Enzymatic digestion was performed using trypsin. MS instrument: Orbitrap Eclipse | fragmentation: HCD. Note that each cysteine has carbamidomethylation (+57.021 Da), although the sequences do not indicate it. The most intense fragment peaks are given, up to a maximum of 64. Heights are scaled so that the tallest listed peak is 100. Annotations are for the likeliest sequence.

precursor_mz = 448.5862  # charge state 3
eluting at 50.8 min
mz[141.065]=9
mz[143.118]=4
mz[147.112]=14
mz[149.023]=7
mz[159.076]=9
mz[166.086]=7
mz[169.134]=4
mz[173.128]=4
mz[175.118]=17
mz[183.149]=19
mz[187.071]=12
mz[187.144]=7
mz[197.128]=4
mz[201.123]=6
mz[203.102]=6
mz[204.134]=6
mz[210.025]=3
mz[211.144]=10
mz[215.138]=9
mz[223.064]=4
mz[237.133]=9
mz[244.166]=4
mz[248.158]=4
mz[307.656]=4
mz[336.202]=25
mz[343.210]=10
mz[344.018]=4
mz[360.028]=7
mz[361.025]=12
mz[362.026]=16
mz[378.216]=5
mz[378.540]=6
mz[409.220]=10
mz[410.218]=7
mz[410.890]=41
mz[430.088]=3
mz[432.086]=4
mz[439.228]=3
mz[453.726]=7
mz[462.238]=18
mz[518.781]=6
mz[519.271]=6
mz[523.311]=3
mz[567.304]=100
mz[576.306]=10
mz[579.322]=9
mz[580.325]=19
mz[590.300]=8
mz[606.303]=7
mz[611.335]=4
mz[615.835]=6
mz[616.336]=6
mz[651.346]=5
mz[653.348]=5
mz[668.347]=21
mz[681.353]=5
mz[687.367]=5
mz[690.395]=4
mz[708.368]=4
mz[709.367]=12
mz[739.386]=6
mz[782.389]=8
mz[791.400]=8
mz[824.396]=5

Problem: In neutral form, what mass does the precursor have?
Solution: 1342.737 Da, i.e. (m/z − 1.00728) × 3.

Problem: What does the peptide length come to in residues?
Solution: The peptide has 12 residues.

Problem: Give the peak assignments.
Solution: y1 (175.118), y3 (343.210), y8++ (462.238), y9++ (518.781), y10++ (567.304), y10+++ (378.540), y11++ (615.835), y11+++ (410.890), b2 (211.144), y8-NH3++ (453.726), b11-H2O++ (576.306), a2 (183.149), y11++ M+1 (616.336)

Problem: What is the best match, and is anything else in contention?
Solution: LPPLPPRDDAPR
Estimated probability: 99%